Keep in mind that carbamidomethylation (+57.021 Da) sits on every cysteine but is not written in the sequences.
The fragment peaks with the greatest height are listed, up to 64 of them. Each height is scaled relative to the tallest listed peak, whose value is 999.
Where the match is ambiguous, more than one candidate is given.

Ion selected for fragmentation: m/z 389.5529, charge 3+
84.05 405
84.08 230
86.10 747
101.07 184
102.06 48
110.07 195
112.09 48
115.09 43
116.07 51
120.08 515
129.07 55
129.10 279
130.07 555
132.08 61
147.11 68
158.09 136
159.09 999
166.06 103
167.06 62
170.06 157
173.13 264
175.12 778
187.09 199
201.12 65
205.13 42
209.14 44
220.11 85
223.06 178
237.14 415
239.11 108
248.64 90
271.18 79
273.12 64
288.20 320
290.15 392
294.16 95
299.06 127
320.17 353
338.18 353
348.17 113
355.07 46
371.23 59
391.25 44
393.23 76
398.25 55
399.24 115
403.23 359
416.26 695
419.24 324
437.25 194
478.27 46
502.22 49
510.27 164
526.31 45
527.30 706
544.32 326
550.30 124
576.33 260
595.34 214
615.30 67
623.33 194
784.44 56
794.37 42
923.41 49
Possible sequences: {"VHTVWQQLR": "secure, 99%"}
Mass error: +1.1 ppm | Intensity explained: 62% | Backbone bonds with an ion: 7 of 8 | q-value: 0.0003 | Precursor neutral mass: 1165.637 Da
Marked peaks:
* 84.05 = imm. Q-17
* 86.10 = imm. L/I
* 101.07 = imm. Q
* 110.07 = imm. H
* 112.09 = imm. R-17
* 158.09 = y1-17
* 159.09 = imm. W
* 173.13 = internal-TV-28
* 175.12 = y1
* 201.12 = internal-TV
* 209.14 = a2
* 237.14 = b2
* 239.11 = internal-HT
* 271.18 = y2-17
* 288.20 = y2
* 320.17 = b3-18
* 338.18 = b3
* 398.25 = y3-18
* 399.24 = y3-17
* 416.26 = y3
* 419.24 = b4-18
* 437.25 = b4
* 526.31 = y4-18
* 527.30 = y4-17
* 544.32 = y4
* 595.34 = a5
* 623.33 = b5

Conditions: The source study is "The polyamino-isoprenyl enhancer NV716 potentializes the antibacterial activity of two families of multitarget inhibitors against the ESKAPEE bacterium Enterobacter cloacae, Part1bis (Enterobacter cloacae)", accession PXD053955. Origin (species): Enterobacter cloacae. Experimental condition: strain: ATCC 23355; material: cell lysate; extract: streptavidin enrichment of click-labelled proteins. The proteins had been digested by trypsin. What were the spectra measured on? Q Exactive Plus. Note that fragments of known charge are reported as if singly charged.